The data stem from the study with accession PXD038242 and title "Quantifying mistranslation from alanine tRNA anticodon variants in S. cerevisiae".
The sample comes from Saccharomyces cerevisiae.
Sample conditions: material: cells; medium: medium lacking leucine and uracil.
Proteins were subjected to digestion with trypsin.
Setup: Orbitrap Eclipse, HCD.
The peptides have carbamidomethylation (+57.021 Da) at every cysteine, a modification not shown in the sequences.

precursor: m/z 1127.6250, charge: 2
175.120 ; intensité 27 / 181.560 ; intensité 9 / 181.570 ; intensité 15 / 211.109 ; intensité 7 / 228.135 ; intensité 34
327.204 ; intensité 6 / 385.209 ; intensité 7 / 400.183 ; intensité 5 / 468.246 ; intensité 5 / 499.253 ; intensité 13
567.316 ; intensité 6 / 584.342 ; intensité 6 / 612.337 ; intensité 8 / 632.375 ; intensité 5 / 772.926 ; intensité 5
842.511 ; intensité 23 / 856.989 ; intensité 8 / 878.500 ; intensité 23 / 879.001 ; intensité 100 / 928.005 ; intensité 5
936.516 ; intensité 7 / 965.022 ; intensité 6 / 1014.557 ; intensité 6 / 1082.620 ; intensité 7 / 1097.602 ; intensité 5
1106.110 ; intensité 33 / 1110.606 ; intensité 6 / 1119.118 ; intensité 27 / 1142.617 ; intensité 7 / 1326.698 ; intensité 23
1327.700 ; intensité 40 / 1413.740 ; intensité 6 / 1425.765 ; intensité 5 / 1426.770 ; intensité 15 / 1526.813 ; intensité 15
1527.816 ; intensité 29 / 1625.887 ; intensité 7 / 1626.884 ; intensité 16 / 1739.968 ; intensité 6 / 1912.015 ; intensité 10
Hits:
1) VQVGDIVTVGQCRPISK[+42.0106]TVR (probable)
Mods: acetylation on K17
Elemental formula: C96H168N30O30S
Calculated monoisotopic mass: 2253.2263 Da
Error: +4.0 ppm
Matched intensity: 41%
Bond coverage: 7 of 19
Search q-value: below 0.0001
From protein: Small ribosomal subunit protein uS17A (RPS11A, P0CX47)
Protein positions: 117-136
Protein's organism: Saccharomyces cerevisiae
Measured neutral mass: 2253.235 Da
Order taken from the database: V1-Q2, G4-D5, V7-R13, P14-I15, S16-V19
What each peak is: 175.120 [y1+]; 211.109 [b2-NH3+]; 228.135 [b2+]; 327.204 [b3+]; 385.209 [internal-VGDI]; 400.183 [internal-QVGD]; 499.253 [b5+]; 584.342 [a6+]; 612.337 [b6+]; 632.375 [y5+]; 842.511 [y7+]; 878.500 [y15++]; 1119.118 [precursor-NH3++]; 1326.698 [y11-NH3+]; 1425.765 [y12-NH3+]; 1526.813 [y13-NH3+]; 1625.887 [y14-NH3+]